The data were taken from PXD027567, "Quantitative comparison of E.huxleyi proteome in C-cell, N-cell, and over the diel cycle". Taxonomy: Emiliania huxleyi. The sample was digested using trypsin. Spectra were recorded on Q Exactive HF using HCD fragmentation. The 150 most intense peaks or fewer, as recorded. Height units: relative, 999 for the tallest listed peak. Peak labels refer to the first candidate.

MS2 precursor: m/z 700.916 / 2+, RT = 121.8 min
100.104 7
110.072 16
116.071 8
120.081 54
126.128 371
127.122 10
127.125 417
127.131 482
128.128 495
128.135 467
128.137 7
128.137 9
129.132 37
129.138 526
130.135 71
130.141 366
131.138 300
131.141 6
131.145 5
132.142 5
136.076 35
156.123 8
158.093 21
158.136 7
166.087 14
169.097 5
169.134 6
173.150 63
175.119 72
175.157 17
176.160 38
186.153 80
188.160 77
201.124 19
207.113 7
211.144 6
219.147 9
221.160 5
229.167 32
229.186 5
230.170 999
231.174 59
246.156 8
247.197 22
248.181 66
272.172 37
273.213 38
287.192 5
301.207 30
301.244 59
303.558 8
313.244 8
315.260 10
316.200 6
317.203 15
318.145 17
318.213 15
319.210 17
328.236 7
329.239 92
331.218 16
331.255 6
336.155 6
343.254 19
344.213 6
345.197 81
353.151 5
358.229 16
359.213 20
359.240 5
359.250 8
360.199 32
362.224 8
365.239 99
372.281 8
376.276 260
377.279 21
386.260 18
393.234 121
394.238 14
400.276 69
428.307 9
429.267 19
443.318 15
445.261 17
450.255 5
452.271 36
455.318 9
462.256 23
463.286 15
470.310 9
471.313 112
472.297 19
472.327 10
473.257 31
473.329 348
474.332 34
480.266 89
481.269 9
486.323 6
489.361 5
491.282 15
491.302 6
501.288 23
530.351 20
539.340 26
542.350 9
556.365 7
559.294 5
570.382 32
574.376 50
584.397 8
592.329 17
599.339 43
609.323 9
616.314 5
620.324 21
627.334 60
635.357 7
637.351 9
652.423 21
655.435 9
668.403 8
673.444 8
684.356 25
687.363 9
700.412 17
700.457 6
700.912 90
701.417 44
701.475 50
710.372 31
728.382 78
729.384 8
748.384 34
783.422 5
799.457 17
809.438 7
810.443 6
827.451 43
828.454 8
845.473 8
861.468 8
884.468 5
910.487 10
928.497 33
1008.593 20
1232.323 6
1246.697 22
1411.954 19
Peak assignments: 376.276 -> y1, 473.329 -> y2, 574.376 -> y3, 673.444 -> y4, 1008.593 -> y7, 393.234 -> b1, 480.266 -> b2, 627.334 -> b3, 728.382 -> b4, 827.451 -> b5, 928.497 -> b6, 359.250 -> y1-NH3, 455.318 -> y2-H2O, 556.365 -> y3-H2O, 655.435 -> y4-H2O, 462.256 -> b2-H2O, 609.323 -> b3-H2O, 710.372 -> b4-H2O, 809.438 -> b5-H2O, 910.487 -> b6-H2O, 365.239 -> a1, 452.271 -> a2, 599.339 -> a3, 799.457 -> a5, 700.912 -> precursor^2, 318.145 -> internal SFT-H2O, 336.155 -> internal SFT, 120.081 -> immonium F, 136.076 -> immonium Y, 230.170 -> tag ion, 126.128 -> tag reporter, 127.122 -> tag reporter, 127.125 -> tag reporter, 127.131 -> tag reporter, 128.128 -> tag reporter, 128.135 -> tag reporter, 128.137 -> tag reporter, 128.137 -> tag reporter, 129.132 -> tag reporter, 129.138 -> tag reporter, 130.135 -> tag reporter, 130.141 -> tag reporter, 131.138 -> tag reporter, 131.141 -> tag reporter, 131.145 -> tag reporter, 132.142 -> tag reporter iso1, 231.174 -> tag ion iso1, 377.279 -> y1 iso1, 394.238 -> b1 iso1, 474.332 -> y2 iso1, 481.269 -> b2 iso1, 701.417 -> precursor^2 iso1, 729.384 -> b4 iso1, 810.443 -> b5-H2O iso1, 828.454 -> b5 iso1
Proposed sequence: [TMT6plex]-YSFTVTPK[TMT6plex]
Confidence in the match: 0.99
Formula: C61[13C]8H107N11[15N]2O17
Intensity explained: 76%
Precursor neutral mass: 1399.817 Da